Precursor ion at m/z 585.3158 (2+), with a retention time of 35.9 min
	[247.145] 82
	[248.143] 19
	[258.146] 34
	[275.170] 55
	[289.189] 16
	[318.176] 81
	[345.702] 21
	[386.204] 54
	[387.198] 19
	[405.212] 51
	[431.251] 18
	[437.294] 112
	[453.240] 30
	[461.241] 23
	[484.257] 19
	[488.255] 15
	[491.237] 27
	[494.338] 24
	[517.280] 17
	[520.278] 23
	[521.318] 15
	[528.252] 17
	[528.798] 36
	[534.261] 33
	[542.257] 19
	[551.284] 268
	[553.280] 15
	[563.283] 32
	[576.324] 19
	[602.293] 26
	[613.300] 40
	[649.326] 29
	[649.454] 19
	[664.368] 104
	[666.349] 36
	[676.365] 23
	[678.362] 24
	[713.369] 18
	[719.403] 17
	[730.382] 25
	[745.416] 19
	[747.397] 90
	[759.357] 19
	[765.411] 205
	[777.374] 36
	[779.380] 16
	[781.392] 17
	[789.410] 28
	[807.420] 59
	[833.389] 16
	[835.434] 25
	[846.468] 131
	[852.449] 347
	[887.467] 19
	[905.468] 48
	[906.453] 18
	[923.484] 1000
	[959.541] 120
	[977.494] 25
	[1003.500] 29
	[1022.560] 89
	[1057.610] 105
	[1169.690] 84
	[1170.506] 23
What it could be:
* FVASTIFEQK (confidence 0.99)
Mods: none | Chemical formula: C55H84N12O16 | Calculated mass: 1168.6128 Da
Assigned peaks: y2 = 275.170, y4 = 551.284, y5 = 664.368, y6 = 765.411, y7 = 852.449, y8 = 923.484, y9 = 1022.560, b2 = 247.145, b3 = 318.176, b4 = 405.212, y2-NH3 = 258.146, y3-H2O = 386.204, y4-NH3 = 534.261, y6-H2O = 747.397, y7-NH3 = 835.434, y8-H2O = 905.468, y8-NH3 = 906.453, y8-H2O++ = 453.240, b4-H2O = 387.198, b5-H2O = 488.255

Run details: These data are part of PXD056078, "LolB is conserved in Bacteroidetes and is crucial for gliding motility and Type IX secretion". organism=Flavobacterium johnsoniae. Proteins were subjected to digestion with trypsin. Acquisition instrument: timsTOF Pro.